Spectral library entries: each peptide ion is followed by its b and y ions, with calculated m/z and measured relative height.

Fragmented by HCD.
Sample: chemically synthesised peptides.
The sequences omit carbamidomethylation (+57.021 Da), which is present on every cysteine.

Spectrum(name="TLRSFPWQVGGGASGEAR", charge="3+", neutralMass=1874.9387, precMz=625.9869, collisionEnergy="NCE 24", ions=[(761.354, 1000, "y9"), (508.769, 657, "b8++"), (860.422, 426, "y10"), (704.332, 355, "y8"), (558.303, 264, "b9++"), (605.341, 237, "b5"), (1016.531, 235, "b8"), (519.252, 193, "y5"), (888.473, 188, "b7"), (444.740, 180, "b7++"), (647.311, 141, "y7"), (351.700, 121, "b6++"), (430.715, 120, "y10++"), (586.814, 117, "b10++"), (432.220, 90, "y4"), (590.289, 85, "y6"), (215.139, 79, "b2"), (636.310, 66, "y13++"), (988.481, 45, "y11"), (381.180, 44, "y9++"), (1115.600, 40, "b9"), (643.836, 36, "b12++"), (615.325, 35, "b11++"), (679.354, 34, "b13++"), (246.156, 26, "y2"), (175.119, 23, "y1"), (751.381, 16, "b15++"), (722.870, 15, "b14++"), (371.240, 14, "b3"), (815.902, 14, "b16++"), (375.199, 11, "y3"), (295.648, 10, "y6++")])

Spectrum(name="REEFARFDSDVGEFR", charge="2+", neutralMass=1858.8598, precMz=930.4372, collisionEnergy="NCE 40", ions=[(607.320, 1000, "y5"), (322.187, 872, "y2"), (175.119, 535, "y1"), (809.379, 381, "y7"), (627.281, 259, "b10++"), (526.251, 183, "b8++"), (415.194, 182, "b3"), (286.151, 138, "b2"), (852.387, 135, "y14++"), (633.299, 112, "b5"), (1071.474, 100, "y9"), (843.381, 85, "b14++"), (508.251, 82, "y4"), (924.406, 71, "y8"), (705.326, 71, "b12++"), (769.847, 68, "b13++"), (1051.496, 60, "b8"), (722.347, 51, "y6"), (936.469, 49, "b7"), (562.262, 47, "b4"), (723.344, 42, "y12++"), (1253.555, 41, "b10"), (1138.528, 38, "b9"), (787.865, 32, "y13++"), (451.230, 27, "y3"), (468.738, 21, "b7++"), (569.767, 20, "b9++"), (789.400, 20, "b6"), (649.810, 12, "y11++"), (614.291, 9, "y10++")])

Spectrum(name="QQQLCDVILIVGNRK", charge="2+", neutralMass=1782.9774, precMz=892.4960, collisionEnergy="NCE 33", ions=[(1286.725, 1000, "y11"), (799.515, 747, "y7"), (474.278, 733, "y4"), (573.347, 714, "y5"), (912.599, 704, "y8"), (1399.809, 599, "y12"), (686.431, 587, "y6"), (1527.868, 452, "y13"), (1011.667, 416, "y9"), (1126.694, 356, "y10"), (819.443, 352, "b14++"), (257.124, 323, "b2"), (385.183, 219, "b3"), (498.267, 96, "b4"), (764.437, 92, "y13++"), (147.113, 85, "y1")])

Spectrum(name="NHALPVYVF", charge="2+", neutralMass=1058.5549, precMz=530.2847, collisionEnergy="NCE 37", ions=[(436.230, 1000, "b4"), (323.146, 843, "b3"), (632.352, 531, "b6"), (252.109, 366, "b2"), (166.086, 323, "y1"), (795.415, 221, "b7"), (265.155, 137, "y2"), (533.283, 100, "b5"), (267.145, 67, "b5++"), (894.483, 13, "b8")])

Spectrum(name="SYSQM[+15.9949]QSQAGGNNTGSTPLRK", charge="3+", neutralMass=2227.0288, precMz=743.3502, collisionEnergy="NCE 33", ions=[(758.452, 1000, "y7"), (513.351, 742, "y4"), (251.103, 731, "b2"), (744.382, 613, "y15++"), (881.929, 547, "y17++"), (989.474, 516, "y19++"), (636.836, 489, "y13++"), (859.500, 364, "y8"), (1201.628, 361, "y12"), (808.411, 321, "y16++"), (601.318, 321, "y12++"), (1272.666, 246, "y13"), (614.398, 237, "y5"), (973.543, 165, "y9"), (338.135, 156, "b3"), (700.866, 138, "y14++"), (613.229, 112, "b5"), (487.275, 105, "y9++"), (303.214, 102, "y2"), (430.253, 102, "y8++"), (945.958, 99, "y18++"), (1487.756, 99, "y15"), (572.807, 78, "y11++"), (147.113, 69, "y1"), (1087.585, 67, "y10"), (544.296, 65, "y10++"), (466.193, 64, "b4"), (741.287, 63, "b6"), (379.730, 62, "y7++"), (257.179, 55, "y4++"), (1400.724, 47, "y14"), (307.703, 47, "y5++")])

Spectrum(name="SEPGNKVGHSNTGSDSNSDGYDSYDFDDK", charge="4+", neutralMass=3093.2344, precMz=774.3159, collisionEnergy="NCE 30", ions=[(1004.384, 1000, "y8"), (889.357, 555, "y7"), (217.082, 488, "b2"), (189.087, 479, "y3++"), (639.262, 478, "y5"), (802.325, 341, "y6"), (524.235, 315, "y4"), (964.404, 311, "b20++"), (834.864, 273, "b17++"), (1224.469, 246, "y10"), (262.140, 232, "y2"), (734.327, 211, "b15++"), (377.167, 189, "y3"), (777.843, 177, "b16++"), (819.334, 162, "b24+++"), (1167.448, 128, "y9"), (906.443, 126, "b9"), (147.113, 108, "y1"), (1339.496, 100, "y11"), (935.894, 89, "b19++"), (712.362, 83, "b7"), (878.380, 52, "b18++"), (584.227, 42, "y9++"), (314.135, 34, "b3")])